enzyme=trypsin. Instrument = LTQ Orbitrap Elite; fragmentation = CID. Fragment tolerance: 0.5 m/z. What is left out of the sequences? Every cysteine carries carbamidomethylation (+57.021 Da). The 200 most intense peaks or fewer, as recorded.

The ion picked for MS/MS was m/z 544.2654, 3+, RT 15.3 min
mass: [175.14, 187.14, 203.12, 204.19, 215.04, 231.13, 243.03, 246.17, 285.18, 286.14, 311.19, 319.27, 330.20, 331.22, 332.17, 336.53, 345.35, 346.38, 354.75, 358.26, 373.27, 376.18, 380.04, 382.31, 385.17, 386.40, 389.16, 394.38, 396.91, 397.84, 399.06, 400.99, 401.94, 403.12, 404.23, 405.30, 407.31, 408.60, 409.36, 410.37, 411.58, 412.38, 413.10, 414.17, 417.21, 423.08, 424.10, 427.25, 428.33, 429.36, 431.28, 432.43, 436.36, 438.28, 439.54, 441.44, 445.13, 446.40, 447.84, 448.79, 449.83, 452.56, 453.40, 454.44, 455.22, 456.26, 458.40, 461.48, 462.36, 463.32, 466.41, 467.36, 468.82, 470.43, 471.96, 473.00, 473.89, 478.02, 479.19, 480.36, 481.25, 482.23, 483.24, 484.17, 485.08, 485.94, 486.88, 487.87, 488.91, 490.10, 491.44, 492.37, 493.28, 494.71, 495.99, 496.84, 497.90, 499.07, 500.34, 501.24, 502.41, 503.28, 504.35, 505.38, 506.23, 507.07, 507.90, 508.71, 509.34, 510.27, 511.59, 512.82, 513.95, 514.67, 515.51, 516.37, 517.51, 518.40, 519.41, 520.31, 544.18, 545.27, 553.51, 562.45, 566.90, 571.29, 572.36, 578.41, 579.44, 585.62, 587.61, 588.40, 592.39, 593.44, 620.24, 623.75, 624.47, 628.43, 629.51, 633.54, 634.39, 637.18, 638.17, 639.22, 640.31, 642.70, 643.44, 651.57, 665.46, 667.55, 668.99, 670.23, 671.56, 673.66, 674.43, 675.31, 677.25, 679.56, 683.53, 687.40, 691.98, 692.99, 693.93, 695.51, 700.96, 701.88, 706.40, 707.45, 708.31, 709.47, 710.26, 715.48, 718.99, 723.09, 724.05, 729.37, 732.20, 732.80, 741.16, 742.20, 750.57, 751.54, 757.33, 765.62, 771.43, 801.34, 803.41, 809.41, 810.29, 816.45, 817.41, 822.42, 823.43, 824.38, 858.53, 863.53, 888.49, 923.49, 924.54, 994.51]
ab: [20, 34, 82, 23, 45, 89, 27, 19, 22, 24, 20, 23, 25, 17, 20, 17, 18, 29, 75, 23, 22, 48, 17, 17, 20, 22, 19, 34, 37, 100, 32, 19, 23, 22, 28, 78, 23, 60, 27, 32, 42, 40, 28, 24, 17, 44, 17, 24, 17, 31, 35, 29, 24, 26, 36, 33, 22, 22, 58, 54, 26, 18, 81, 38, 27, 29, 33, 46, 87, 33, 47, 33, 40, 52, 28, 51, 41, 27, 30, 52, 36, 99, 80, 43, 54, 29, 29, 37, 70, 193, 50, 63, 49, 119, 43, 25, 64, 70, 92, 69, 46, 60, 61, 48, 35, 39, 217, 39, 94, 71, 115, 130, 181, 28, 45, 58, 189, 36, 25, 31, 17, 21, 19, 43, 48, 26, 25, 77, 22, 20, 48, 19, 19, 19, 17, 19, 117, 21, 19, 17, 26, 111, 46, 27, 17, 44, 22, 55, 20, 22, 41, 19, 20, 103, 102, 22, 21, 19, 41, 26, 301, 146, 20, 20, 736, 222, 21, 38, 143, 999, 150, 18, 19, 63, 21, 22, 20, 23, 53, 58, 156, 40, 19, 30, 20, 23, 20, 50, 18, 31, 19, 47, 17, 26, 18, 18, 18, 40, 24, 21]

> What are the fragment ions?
{"175.14": "y1 +R", "376.18": "y3 +SN", "490.10": "y4 +N", "637.18": "y5 +M(ox)", "708.31": "y6 +A", "809.41": "y7 +T", "700.96": "y12^2", "750.57": "y13^2 +V", "231.13": "b2 +MV", "330.20": "b3 +V", "709.47": "b6 +QHN", "822.42": "b7 +L", "923.49": "b8 +T", "994.51": "b9 +A", "691.98": "y12-H2O^2", "203.12": "a2", "453.40": "b8-H2O^2 or y8-NH3^2", "638.17": "y5 isotope", "810.29": "y7 isotope", "823.43": "b7 isotope", "924.54": "b8 isotope"}

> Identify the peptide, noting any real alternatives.
MVVQHNLTAM(ox)NSNR
P(correct): 0.99

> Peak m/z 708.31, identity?
Ion: y6. m/z: 708.31. Corresponds to the last 6 residues (AMNSNR), charge 1+.